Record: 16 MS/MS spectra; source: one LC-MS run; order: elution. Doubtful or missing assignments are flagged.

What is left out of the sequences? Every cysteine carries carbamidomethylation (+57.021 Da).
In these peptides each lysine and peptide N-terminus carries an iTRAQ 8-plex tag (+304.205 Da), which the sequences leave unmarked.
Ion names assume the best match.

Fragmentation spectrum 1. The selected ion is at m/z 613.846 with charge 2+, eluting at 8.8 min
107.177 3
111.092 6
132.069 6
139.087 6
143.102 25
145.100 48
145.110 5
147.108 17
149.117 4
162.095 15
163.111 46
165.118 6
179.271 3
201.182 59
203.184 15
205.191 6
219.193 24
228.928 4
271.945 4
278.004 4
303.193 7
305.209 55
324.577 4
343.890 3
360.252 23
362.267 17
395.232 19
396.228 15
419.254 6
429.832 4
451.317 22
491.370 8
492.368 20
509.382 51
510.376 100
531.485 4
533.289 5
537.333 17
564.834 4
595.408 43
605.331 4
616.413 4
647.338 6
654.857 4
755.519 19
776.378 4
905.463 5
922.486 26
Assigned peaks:
mz,ion
451.317,y1
419.254,b2
533.289,b4
647.338,b5
776.378,b6
605.331,parent-NH3 2+
305.209,intact tag
Match: GGGGNEK (prob. 0.65)

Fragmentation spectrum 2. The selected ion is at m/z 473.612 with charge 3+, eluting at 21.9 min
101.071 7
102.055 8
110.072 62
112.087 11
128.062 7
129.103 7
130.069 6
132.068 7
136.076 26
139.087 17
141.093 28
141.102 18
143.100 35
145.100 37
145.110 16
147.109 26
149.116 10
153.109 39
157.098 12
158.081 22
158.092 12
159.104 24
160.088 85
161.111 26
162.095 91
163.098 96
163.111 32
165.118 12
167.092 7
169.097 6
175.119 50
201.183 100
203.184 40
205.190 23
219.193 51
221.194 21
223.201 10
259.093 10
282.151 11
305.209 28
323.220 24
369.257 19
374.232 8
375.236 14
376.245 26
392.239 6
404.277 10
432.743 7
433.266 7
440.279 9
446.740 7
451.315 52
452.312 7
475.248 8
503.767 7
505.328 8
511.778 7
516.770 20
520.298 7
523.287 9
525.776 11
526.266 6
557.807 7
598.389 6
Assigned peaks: no assignments
Match: unknown

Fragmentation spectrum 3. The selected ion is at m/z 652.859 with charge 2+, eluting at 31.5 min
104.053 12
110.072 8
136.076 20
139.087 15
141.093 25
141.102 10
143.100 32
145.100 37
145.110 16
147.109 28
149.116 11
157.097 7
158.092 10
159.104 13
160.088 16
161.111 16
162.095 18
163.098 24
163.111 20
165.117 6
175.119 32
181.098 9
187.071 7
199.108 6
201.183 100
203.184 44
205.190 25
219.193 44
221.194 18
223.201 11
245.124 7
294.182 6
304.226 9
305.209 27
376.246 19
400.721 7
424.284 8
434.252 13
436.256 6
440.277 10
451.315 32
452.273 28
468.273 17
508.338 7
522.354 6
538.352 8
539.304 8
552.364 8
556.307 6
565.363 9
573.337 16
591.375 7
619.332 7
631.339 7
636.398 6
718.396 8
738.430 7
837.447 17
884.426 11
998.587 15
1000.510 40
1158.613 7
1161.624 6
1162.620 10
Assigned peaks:
mz,ion
175.119,y1
573.337,y5
837.447,y7
468.273,b1
631.339,b2
158.092,y1-NH3
245.124,y2-NH3
556.307,y5-NH3
440.277,a1
136.076,imm(Y)
Match: YYTPTISR (prob. 0.40)

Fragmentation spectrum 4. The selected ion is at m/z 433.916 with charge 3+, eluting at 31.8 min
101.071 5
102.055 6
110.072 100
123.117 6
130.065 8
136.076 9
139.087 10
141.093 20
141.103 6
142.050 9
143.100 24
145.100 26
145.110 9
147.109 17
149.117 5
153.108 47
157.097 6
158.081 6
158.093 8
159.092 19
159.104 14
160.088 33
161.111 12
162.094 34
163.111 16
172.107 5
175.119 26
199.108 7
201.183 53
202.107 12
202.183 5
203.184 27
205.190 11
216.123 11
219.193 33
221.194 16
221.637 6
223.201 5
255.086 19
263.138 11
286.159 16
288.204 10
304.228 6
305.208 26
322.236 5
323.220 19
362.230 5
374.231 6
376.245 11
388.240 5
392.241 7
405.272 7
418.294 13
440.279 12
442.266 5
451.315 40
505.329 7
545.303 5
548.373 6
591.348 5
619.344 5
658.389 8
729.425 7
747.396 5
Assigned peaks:
mz,ion
175.119,y1
288.204,y2
545.303,y4
658.389,y5
729.425,y6
286.159,b2 2+
158.093,y1-NH3
101.071,imm(Q)
102.055,imm(E)
110.072,imm(H)
Match: EHALQELR (prob. 0.60)

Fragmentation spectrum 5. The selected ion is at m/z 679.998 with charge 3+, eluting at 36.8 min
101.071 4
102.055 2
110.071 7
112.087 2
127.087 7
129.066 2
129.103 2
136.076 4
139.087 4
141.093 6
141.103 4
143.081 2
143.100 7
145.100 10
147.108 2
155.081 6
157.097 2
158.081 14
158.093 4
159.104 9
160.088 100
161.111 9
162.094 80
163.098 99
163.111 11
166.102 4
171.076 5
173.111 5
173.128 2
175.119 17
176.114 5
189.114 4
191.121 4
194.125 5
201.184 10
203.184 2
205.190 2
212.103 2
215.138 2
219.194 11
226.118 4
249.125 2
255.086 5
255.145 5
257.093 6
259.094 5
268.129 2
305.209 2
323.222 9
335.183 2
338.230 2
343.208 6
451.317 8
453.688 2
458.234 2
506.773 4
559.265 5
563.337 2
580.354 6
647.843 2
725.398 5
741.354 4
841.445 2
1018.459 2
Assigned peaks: no assignments
Match: unidentified

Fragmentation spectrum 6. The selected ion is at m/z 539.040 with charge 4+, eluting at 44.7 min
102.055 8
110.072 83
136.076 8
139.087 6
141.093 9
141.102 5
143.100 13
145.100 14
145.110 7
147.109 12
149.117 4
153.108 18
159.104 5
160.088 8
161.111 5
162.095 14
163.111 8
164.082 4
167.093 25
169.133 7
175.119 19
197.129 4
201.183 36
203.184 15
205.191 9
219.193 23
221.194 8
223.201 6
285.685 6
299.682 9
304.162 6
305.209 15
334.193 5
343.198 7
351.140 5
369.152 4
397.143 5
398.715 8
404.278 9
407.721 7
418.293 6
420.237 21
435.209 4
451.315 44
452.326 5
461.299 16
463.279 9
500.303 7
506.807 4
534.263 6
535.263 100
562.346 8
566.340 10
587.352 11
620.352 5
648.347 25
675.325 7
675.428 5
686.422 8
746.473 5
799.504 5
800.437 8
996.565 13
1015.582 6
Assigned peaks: no assignments
Match: not identified

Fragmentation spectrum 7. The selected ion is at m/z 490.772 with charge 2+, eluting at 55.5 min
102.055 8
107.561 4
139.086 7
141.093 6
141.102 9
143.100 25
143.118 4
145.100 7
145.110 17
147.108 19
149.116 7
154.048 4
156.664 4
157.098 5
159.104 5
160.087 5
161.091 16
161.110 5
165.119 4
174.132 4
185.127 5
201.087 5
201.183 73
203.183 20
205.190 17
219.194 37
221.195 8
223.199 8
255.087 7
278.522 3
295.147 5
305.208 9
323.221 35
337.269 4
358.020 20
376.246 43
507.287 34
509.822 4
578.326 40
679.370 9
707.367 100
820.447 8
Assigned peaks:
mz,ion
161.091,y2
376.246,b1
507.287,b2
578.326,b3
707.367,b4
820.447,b5
679.370,a4
102.055,imm(E)
305.208,intact tag
Match: AMAELAA (prob. 0.35)

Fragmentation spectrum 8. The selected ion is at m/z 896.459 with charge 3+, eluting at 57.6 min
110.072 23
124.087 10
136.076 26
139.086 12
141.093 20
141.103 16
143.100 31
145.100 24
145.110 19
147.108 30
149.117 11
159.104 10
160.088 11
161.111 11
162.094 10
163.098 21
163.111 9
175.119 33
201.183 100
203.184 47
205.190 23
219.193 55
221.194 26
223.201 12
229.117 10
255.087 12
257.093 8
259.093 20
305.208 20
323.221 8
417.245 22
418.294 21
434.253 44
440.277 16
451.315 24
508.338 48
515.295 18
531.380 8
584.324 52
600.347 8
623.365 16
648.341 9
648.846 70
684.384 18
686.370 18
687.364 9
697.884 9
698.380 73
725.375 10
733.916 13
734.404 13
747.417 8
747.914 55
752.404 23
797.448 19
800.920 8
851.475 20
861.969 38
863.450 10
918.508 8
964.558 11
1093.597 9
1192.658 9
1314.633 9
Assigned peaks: no assignments
Match: no reliable match

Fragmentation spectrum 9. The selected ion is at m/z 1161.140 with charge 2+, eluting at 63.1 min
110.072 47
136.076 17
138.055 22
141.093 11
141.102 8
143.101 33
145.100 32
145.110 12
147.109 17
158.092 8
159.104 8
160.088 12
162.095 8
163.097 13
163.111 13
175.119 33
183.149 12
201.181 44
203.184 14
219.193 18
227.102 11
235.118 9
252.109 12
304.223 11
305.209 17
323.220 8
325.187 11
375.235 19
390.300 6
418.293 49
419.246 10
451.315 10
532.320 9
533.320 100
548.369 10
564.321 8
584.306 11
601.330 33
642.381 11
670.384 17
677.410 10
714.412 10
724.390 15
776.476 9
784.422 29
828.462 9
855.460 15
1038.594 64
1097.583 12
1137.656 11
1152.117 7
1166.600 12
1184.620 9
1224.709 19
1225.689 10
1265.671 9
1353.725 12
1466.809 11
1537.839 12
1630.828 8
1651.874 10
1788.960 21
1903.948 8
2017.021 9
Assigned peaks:
mz,ion
175.119,y1
1038.594,y5
1137.656,y6
564.321,b3
677.410,b4
1184.620,b8
158.092,y1-NH3
1166.600,b8-H2O
1265.671,b9-H2O
1152.117,parent-H2O 2+
110.072,imm(H)
136.076,imm(Y)
305.209,intact tag
Match: TGTLIACYVMKHYR (prob. 0.55)

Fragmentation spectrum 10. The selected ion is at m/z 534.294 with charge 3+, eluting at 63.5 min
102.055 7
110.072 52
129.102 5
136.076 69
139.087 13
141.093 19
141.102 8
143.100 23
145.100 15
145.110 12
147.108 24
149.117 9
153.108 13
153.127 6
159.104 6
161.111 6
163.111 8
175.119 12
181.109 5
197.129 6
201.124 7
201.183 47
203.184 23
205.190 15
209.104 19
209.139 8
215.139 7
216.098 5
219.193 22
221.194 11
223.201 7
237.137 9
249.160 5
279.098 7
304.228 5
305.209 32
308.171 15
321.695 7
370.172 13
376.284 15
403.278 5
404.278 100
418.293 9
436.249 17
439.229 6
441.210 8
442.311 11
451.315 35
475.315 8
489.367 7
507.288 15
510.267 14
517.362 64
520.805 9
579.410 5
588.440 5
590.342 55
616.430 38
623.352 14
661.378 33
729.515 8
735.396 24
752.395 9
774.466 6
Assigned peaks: no assignments
Match: none found

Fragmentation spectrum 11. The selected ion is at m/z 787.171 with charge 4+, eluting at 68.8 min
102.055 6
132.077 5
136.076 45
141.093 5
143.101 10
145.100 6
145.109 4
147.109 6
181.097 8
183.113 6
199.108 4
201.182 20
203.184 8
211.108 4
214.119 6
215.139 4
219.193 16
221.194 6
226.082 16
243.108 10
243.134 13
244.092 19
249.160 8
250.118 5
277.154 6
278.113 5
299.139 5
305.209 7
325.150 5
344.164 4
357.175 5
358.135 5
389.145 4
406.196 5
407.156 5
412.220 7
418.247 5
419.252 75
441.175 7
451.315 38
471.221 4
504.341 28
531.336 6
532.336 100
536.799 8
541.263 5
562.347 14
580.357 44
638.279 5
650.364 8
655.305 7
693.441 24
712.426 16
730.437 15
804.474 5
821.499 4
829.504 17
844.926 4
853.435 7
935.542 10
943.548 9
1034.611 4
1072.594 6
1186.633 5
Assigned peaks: no assignments
Match: no reliable match
A peptide near this m/z would explain some peaks: NIPTVNENLENYYLEVNQLEK (4+, m/z 786.92): y1 451.315, b2 532.336, y2 580.357, y3 693.441, b4 730.437, y4 821.499, b5 829.504, y5 935.542, b6 943.548, y6 1034.611, b7 1072.594, b8 1186.633

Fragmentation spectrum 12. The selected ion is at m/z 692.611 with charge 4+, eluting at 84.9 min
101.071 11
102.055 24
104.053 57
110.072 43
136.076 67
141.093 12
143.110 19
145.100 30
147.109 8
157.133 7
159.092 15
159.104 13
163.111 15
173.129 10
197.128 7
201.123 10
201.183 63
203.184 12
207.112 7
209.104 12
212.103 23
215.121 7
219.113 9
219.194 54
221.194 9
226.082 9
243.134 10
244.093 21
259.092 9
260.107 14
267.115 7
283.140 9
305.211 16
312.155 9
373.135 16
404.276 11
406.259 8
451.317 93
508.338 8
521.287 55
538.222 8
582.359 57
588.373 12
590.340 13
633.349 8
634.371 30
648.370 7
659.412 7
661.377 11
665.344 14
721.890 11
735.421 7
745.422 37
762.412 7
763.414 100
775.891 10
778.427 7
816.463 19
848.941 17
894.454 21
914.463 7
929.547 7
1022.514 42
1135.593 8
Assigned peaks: no assignments
Match: no confident match

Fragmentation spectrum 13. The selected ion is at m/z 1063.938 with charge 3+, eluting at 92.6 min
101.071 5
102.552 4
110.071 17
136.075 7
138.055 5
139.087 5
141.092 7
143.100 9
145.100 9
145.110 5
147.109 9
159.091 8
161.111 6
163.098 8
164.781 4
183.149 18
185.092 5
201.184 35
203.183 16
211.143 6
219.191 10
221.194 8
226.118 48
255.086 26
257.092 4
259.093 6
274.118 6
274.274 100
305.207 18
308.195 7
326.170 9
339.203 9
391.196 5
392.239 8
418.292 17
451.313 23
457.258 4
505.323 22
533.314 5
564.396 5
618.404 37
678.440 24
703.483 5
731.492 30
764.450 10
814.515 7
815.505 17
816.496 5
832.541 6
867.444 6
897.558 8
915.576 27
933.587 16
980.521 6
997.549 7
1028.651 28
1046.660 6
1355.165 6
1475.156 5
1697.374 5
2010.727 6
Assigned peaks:
mz,ion
451.313,y1
564.396,y2
678.440,y3
815.505,y4
392.239,b1
505.323,b2
618.404,b3
731.492,b4
832.541,b5
933.587,b6
1046.660,b7
814.515,b5-H2O
915.576,b6-H2O
1028.651,b7-H2O
101.071,imm(Q)
110.071,imm(H)
159.091,imm(W)
305.207,intact tag
Match: SLLLTTIPQIGSTEWSETLHNLK (prob. 0.99)
Calculated mass: 3188.7906 Da; Intensity explained: 38%; Cleavages seen: 11 of 22; Protein: S-methyl-5'-thioadenosine phosphorylase (MTAP, Q13126); Residues whose order the peaks leave open: P8-L19

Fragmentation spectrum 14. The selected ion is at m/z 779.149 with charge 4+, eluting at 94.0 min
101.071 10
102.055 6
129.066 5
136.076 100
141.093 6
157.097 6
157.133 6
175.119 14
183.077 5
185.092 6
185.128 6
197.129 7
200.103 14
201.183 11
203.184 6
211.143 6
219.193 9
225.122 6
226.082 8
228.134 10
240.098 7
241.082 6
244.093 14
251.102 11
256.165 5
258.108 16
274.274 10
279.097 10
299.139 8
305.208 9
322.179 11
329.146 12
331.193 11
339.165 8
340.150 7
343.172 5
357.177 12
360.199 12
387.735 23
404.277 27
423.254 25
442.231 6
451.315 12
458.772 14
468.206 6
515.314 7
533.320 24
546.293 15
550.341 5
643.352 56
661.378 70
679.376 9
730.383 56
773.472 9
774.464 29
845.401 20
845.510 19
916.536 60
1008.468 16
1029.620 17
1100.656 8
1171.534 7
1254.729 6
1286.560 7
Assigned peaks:
mz,ion
175.119,y1
360.199,y3
546.293,y5
643.352,y6
322.179,y6 2+
730.383,y7
845.401,y8
1008.468,y9
1171.534,y10
1286.560,y11
404.277,b1
533.320,b2
661.378,b3
774.464,b4
845.510,b5
916.536,b6
1029.620,b7
1100.656,b8
343.172,y3-NH3
357.177,y7-NH3 2+
515.314,b2-H2O
157.097,internal SP-CO
157.133,internal IA-CO
185.092,internal SP
185.128,internal IA
200.103,internal AQ
226.082,internal NE-H2O
228.134,internal LN
240.098,internal EQ-H2O
244.093,internal NE
251.102,internal DY-CO
256.165,internal IAA
258.108,internal EQ
279.097,internal DY
329.146,internal AQE
442.231,internal EQIA
101.071,imm(Q)
102.055,imm(E)
136.076,imm(Y)
Match: VEQIAAIAQELNELDYYDSPSVNAR selected as M+1 (prob. 0.90)
Calculated mass: 3111.5667 Da; Intensity explained: 77%; Cleavages seen: 17 of 24; Residues whose order the peaks leave open: Q9-L14, S21-V22, N23-A24

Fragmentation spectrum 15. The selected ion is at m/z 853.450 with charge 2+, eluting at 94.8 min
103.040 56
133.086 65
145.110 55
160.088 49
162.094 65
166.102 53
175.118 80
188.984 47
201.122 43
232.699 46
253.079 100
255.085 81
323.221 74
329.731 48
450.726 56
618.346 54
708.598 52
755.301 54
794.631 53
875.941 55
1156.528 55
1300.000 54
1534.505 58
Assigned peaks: no assignments
Match: unknown

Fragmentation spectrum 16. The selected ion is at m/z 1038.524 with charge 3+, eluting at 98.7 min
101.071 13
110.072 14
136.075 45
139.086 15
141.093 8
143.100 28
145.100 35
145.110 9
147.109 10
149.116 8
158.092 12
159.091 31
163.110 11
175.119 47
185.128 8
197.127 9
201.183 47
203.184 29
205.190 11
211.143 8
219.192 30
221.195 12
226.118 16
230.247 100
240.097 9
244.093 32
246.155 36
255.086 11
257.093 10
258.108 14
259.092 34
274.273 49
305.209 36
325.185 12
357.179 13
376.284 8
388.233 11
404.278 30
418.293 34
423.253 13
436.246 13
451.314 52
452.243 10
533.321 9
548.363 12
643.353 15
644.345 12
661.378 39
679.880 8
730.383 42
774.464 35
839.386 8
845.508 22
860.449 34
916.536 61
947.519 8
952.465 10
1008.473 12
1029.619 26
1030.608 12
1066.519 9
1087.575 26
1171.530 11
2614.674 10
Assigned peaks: no assignments
Match: unassigned

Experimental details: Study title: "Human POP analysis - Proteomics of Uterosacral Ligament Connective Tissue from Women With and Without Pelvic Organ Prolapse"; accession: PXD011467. The biological material was derived from Homo sapiens. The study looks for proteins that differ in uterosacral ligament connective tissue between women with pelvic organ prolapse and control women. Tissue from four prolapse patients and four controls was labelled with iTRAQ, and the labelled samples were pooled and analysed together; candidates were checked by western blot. Experimental condition: material: uterosacral ligament connective tissue. Proteolysis: trypsin. Acquired on Q Exactive.